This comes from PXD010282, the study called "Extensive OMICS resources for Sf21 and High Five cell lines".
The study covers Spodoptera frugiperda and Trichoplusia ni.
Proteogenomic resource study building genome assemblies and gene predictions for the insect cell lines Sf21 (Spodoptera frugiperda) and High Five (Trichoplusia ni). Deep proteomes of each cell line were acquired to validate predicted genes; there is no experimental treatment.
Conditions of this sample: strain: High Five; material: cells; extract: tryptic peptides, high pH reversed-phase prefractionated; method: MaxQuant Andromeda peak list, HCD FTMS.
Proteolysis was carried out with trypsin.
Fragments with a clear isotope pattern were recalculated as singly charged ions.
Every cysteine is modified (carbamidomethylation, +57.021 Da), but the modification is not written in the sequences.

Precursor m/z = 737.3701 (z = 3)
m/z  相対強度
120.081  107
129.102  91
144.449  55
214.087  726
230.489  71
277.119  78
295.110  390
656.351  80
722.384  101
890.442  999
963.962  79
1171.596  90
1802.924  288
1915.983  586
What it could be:
1. FM[Oxidation]ISASNPTLNKPATAAGGSMK	0.60
Observed mass: 2209.088 Da
Peak labels:
immonium F 120.081
y1-H2O 129.102
b2 295.110
y15++ 722.384
y10 890.442
y19 1802.924
y20 1915.983